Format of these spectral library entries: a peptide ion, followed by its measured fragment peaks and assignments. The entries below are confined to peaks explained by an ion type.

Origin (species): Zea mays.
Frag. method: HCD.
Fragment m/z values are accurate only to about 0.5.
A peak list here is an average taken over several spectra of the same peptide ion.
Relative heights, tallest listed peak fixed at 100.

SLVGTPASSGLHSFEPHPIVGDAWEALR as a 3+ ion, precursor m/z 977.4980
173.04 20 a2
175.09 8 y1
183.12 9 b2-H2O
201.18 36 b2
272.15 7 a3
300.09 10 b3
339.14 10 b4-H2O
341.11 10 y3-H2O
357.14 11 b4
359.06 10 y3
440.28 8 b5-H2O
458.18 8 b5
488.14 8 y4
673.38 8 y12-H2O++
730.85 24 y13++
745.32 18 y6
746.37 9 y6 iso1
825.08 23 y23+++
858.95 14 y24+++
917.39 14 y8
981.48 17 y17++
1016.43 17 y9
1107.67 11 b12
1129.59 7 y10
1188.70 9 y22++
1226.62 31 y11
1227.68 29 y11 iso1
1237.29 100 y23++
1316.39 23 y25++
1365.94 8 y26++
1460.76 16 y13
1461.79 7 y13 iso1
Reliability: secure, 99%

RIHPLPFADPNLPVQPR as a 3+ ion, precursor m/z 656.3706
135.99 9 b2++
175.16 9 y1
272.21 11 y2
309.29 9 b5++
400.30 7 y3
407.33 28 b3
408.33 7 b3 iso1
431.29 42 b7++
499.39 9 y4
524.54 19 b9++
579.39 6 y5-NH3
589.51 31 a5
596.44 100 y5
597.44 27 y5 iso1
617.52 70 b5
618.52 20 b5 iso1
629.81 9 b11++
709.54 18 y6
710.50 7 y6 iso1
823.59 15 y7
824.56 6 y7 iso1
861.62 7 b7
903.61 8 y8-NH3
920.62 72 y8
921.59 31 y8 iso1
932.58 10 b8
1035.64 7 y9
1047.65 52 b9
1048.64 23 b9 iso1
1106.70 8 y10
1258.70 6 b11
Reliability: secure, 99%

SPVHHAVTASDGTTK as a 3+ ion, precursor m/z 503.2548
147.15 35 y1
157.07 55 a2
166.97 22 b2-H2O
175.01 23 y3++
185.05 51 b2
248.02 44 y2
266.07 27 b3-H2O
279.55 21 b5++
315.18 88 b6++
349.24 30 y3
364.55 31 b7++
406.16 100 y4
415.15 45 b8++
521.20 39 y5
544.19 27 y11++
558.16 52 b5
608.28 79 y6
613.27 35 y12++
629.27 60 b6
679.27 80 y7
680.26 32 y7 iso1
728.29 28 b7
780.21 93 y8
879.32 26 y9
950.38 32 y10
Reliability: secure, 99%

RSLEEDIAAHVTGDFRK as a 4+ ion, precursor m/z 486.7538
227.14 11 b2-NH3
450.36 56 y3
451.35 17 y3 iso1
471.51 5 y8-H2O++
551.52 44 y10++
615.40 25 b5
616.38 14 b5 iso1
622.44 17 y5
623.45 5 y5 iso1
712.43 16 b6-H2O
723.44 56 y6
724.44 17 y6 iso1
730.40 100 b6
731.42 28 b6 iso1
804.55 3 y7-H2O
822.53 46 y7
823.54 16 y7 iso1
843.51 8 b7
959.57 11 y8
985.56 3 b9
1030.61 7 y9
Reliability: secure, 99%

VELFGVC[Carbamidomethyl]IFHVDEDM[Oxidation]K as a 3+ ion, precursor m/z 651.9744
147.26 13 y1
201.20 99 a2
229.19 100 b2
294.19 42 y2
342.26 17 b3
409.32 8 y3
464.30 8 y11-H2O+++
538.31 14 y4
655.54 27 y10++
733.57 43 y12++
752.45 17 y6
807.15 42 y13++
863.65 21 y14++
889.46 33 y7
890.45 14 y7 iso1
1036.54 31 y8
1037.50 10 y8 iso1
1149.60 12 y9
1309.60 15 y10
Reliability: secure, 99%